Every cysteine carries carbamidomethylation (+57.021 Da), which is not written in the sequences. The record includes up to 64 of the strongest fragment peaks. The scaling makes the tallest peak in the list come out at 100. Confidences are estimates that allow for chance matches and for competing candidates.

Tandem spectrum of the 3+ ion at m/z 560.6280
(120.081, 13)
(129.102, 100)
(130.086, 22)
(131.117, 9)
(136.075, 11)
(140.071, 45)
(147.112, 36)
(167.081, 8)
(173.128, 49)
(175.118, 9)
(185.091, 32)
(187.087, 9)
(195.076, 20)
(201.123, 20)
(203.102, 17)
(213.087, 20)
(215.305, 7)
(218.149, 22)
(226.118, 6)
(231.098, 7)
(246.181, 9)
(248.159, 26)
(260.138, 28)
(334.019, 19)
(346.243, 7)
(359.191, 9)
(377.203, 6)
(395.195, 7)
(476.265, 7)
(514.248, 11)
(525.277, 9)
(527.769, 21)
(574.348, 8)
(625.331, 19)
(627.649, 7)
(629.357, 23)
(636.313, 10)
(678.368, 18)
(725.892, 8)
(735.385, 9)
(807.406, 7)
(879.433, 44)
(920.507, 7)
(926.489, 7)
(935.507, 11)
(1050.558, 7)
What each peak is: 129.10 -> y1-H2O, 130.09 -> y1-NH3, 147.11 -> y1, 203.10 -> a2, 213.09 -> b2-H2O, 231.10 -> b2, 248.16 -> y2, 359.19 -> y3-H2O, 377.20 -> y3, 395.20 -> y7-H2O++, 476.27 -> y4, 514.25 -> b5-H2O, 525.28 -> y9++, 625.33 -> y11++, 678.37 -> y6, 807.41 -> y7, 935.51 -> y8
Ranked matches: {"ETSLTVNKETTVETK": "99%"}
Formula: C70H122N18O29
Calculated mass: 1678.8625 Da
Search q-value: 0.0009
Species: Homo sapiens
Precursor neutral mass: 1678.862 Da
Residues the ladder does not order: E1-T2, S3-L4, T5-V6

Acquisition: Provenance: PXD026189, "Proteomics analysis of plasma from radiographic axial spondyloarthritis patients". Material from Homo sapiens was analysed. Conditions of this sample: material: depleted plasma; time: baseline; treatment: none (pre-treatment); clinical group: axial spondyloarthritis, responder. Cleavage enzyme: trypsin. Mass spectrometer: Q Exactive HF.